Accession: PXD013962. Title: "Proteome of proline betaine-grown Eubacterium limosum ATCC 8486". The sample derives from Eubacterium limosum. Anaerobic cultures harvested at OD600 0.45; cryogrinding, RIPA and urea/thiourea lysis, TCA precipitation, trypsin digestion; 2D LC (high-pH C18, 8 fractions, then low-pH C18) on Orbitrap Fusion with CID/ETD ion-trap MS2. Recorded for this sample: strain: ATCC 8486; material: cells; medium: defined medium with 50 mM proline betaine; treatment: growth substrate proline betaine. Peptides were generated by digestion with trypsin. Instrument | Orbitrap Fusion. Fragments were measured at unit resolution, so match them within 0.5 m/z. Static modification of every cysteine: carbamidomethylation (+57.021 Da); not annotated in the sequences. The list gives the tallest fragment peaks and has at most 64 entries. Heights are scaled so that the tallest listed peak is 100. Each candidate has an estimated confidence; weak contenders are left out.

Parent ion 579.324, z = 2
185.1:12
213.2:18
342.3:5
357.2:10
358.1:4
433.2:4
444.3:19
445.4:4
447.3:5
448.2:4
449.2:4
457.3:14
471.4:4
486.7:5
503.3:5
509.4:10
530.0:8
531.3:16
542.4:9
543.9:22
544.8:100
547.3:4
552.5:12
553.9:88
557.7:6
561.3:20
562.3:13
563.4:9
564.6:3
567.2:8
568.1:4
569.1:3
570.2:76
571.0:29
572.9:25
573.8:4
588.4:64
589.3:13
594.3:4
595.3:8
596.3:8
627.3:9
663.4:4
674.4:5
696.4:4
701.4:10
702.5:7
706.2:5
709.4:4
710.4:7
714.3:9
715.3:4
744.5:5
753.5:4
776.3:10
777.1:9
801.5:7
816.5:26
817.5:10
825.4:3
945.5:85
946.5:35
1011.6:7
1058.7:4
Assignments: 357.2 y3, 444.3 y4, 531.3 y5, 588.4 y6, 701.4 y7, 816.5 y8, 945.5 y9, 1058.7 y10, 213.2 b2, 342.3 b3, 457.3 b4, 627.3 b6, 714.3 b7, 801.5 b8, 1011.6 b10, 696.4 b7-H2O, 185.1 a2, 570.2 prec-H2O 2+, 358.1 y3 M+1, 445.4 y4 M+1, 589.3 y6 M+1, 715.3 b7 M+1, 817.5 y8 M+1, 946.5 y9 M+1
ID: VLEDIGSSPIK
ID confidence: 0.99
Other possibilities: none close
PTMs: none | Formula: C51H88N12O18 | Theoretical neutral mass: 1156.6340 Da | Cleavages seen: 9 of 10 | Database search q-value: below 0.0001 | Protein match: tRNA uridine 5-carboxymethylaminomethyl modification enzyme MnmG (mnmG, A0ABT5UTR6) | Protein positions: 494-504 | Measured neutral mass: 1156.633 Da